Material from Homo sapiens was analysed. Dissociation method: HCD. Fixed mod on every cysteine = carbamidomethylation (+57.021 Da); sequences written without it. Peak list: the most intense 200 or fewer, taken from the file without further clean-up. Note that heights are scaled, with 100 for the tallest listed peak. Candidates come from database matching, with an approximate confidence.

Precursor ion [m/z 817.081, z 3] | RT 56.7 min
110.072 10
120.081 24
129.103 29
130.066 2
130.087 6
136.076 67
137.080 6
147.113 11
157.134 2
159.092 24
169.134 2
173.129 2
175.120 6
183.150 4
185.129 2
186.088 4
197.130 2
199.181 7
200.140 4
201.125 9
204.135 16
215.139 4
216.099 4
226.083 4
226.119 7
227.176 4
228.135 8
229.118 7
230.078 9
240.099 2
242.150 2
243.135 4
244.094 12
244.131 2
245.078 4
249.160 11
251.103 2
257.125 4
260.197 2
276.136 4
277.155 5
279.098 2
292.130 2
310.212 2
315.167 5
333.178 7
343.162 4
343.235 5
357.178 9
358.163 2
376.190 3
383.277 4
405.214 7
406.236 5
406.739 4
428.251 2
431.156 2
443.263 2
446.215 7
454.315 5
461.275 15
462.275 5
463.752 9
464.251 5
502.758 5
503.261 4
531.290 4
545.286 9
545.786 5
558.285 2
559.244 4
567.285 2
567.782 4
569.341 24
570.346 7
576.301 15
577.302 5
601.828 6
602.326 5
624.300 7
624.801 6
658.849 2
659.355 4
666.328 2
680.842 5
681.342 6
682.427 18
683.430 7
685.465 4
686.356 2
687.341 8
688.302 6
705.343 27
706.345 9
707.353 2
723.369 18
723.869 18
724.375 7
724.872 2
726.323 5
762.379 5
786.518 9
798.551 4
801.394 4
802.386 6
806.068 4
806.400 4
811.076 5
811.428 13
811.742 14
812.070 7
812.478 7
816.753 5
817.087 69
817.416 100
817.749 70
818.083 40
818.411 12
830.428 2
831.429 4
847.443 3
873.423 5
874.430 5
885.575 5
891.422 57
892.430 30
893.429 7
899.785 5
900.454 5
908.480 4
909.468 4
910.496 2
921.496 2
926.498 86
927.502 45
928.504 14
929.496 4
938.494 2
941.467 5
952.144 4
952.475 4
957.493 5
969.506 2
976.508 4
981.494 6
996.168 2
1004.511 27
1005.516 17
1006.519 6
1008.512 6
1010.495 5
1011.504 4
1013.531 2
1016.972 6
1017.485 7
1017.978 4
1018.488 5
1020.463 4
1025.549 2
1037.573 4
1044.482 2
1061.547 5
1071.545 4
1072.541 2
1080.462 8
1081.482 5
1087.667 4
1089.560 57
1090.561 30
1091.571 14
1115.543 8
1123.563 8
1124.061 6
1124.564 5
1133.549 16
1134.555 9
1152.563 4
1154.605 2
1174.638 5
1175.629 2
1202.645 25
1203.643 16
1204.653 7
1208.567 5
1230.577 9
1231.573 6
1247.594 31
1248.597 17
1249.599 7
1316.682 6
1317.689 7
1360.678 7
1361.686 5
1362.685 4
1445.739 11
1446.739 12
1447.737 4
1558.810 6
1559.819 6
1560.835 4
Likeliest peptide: RILADLEDYLNELWEDKEGK (prob. 0.99)
Cleavages seen: 17 of 19 | Precursor neutral mass: 2448.221 Da | Residues the ladder does not order: R1-L3
Annotated peaks:
129.10: y1-H2O
130.09: y1-NH3
136.08: immonium Y
137.08: immonium Y iso1
147.11: y1
157.13: internal LA-CO
159.09: immonium W
185.13: internal LA
199.18: internal IL-CO
200.14: internal LN-CO
201.13: internal DL-CO
204.14: y2
215.14: internal LE-CO
216.10: internal NE-CO
226.08: internal NE-H2O
227.18: internal IL
228.14: internal LN
229.12: internal DL
243.14: internal LE
244.09: internal NE
244.13: internal DK
245.08: internal ED
249.16: internal YL-CO
251.10: internal DY-CO
277.16: internal YL
279.10: internal DY
315.17: y3-H2O
333.18: y3
357.18: internal LNE
358.16: internal DLE
383.28: b3
406.24: b7²⁺
406.74: b7²⁺ iso1
431.16: internal WED
443.26: y4-H2O
446.22: y7²⁺
454.32: b4
461.28: y4
462.28: y4 iso1
463.75: b8²⁺
464.25: b8²⁺ iso1
502.76: y8²⁺
503.26: y8²⁺ iso1
545.29: b9²⁺
545.79: b9²⁺ iso1
558.29: y5-H2O
567.29: y9²⁺
569.34: b5
570.35: b5 iso1
576.30: y5
577.30: y5 iso1
601.83: b10²⁺
602.33: b10²⁺ iso1
624.30: y10²⁺
624.80: y10²⁺ iso1
658.85: b11²⁺
659.36: b11²⁺ iso1
680.84: y11²⁺
681.34: y11²⁺ iso1
682.43: b6
683.43: b6 iso1
705.34: y6
706.35: y6 iso1
707.35: y6 iso2
723.37: b12²⁺
723.87: b12²⁺ iso1
724.38: b12²⁺ iso2
724.87: b12²⁺ iso3
762.38: y12²⁺
811.08: p-H2O³⁺
817.09: p³⁺
817.42: p³⁺ iso1
817.75: p³⁺ iso2
818.08: p³⁺ iso3
891.42: y7
892.43: y7 iso1
893.43: y7 iso2
908.48: b8-H2O
909.47: b8-NH3
926.50: b8
927.50: b8 iso1
928.50: b8 iso2
1004.51: y8
1005.52: y8 iso1
1006.52: y8 iso2
1071.55: b9-H2O
1072.54: b9-H2O iso1
1089.56: b9
1090.56: b9 iso1
1091.57: b9 iso2
1115.54: y9-H2O
1123.56: b18²⁺
1124.06: b18²⁺ iso1
1124.56: b18²⁺ iso2
1133.55: y9
1134.56: y9 iso1
1202.65: b10
1203.64: b10 iso1
1204.65: b10 iso2
1230.58: y10-NH3
1231.57: y10-NH3 iso1
1247.59: y10
1248.60: y10 iso1
1249.60: y10 iso2
1316.68: b11
1317.69: b11 iso1
1360.68: y11
1361.69: y11 iso1
1362.69: y11 iso2
1445.74: b12
1446.74: b12 iso1
1447.74: b12 iso2
1558.81: b13
1559.82: b13 iso1
1560.84: b13 iso2